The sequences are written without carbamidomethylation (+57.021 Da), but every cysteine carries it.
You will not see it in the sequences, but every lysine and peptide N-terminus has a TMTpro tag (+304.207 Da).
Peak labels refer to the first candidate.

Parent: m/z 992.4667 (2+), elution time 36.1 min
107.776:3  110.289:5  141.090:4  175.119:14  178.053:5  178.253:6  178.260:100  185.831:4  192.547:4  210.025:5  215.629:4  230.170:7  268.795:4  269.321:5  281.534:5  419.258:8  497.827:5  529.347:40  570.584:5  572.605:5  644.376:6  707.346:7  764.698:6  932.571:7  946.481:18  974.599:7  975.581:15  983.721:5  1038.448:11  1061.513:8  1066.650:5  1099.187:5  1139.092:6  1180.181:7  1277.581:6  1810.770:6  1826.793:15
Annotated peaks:
- y1 +R, 175.119
- y4 +LQL, 529.347
- y5 +D, 644.376
- y8 +CAA, 946.481
- y9 +D, 1061.513
- y11 +SE, 1277.581
- b1 +N, 419.258
- b3 +CQ, 707.346
- b6 +SED, 1038.448
Top candidate: NCQSEDCAADLQLR
Posterior probability: 0.99
Modifications: only the fixed ones | Elemental formula: C72[13C]7H131N23[15N]2O30S2 | Theoretical neutral mass: 1982.9111 Da | From protein: Integrin alpha-9 (Itga9, B8JK39) | Protein positions: 620-633 | Neutral mass: 1982.919 Da | Residues the ladder does not order: C2-Q3, S4-E5, C7-A9, L11-L13

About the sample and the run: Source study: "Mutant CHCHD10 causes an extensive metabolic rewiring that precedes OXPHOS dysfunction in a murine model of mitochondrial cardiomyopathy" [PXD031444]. The biological source of the sample is Mus musculus. The sample: material: heart. The protein sample was treated with trypsin for digestion. Acquired on Orbitrap Fusion Lumos with HCD.